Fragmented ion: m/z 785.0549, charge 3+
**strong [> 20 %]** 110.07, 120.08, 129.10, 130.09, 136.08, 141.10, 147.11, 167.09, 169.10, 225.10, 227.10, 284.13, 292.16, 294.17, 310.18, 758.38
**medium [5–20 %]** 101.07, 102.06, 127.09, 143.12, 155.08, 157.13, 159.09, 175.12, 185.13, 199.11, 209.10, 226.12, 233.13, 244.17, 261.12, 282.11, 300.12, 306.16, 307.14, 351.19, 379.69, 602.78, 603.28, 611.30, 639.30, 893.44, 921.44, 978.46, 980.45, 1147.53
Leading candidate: [Carbamidomethyl]-RHPYFYGPELLFHAEEYK
Confidence: weak, 45%
Competing matches: RH[Carbamidomethyl]PYFYGPELLFHAEEYK [very weak, 25%]
Positional isomers that this scan does not fully resolve.
Fragment assignments (top candidate): [(147.11, "y1"), (310.18, "y2"), (639.30, "y5"), (351.19, "b2"), (611.30, "b4"), (306.16, "b4^2"), (758.38, "b5"), (379.69, "b5^2"), (921.44, "b6"), (978.46, "b7"), (602.78, "b9^2"), (893.44, "b14^2"), (129.10, "y1-H2O"), (130.09, "y1-NH3"), (167.09, "b2-H2O^2"), (127.09, "internal GP-CO"), (155.08, "internal GP"), (199.11, "internal PE-CO"), (209.10, "internal HA"), (227.10, "internal PE"), (233.13, "internal PY-CO"), (261.12, "internal PY"), (284.13, "internal GPE"), (102.06, "E immonium"), (110.07, "H immonium"), (120.08, "F immonium"), (136.08, "Y immonium")]

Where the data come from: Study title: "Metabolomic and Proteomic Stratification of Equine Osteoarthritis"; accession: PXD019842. The biological source of the sample is Equus caballus. Recorded for this sample: material: synovial fluid; extract: native (no depletion). The protease here was trypsin. Acquisition instrument: Q Exactive.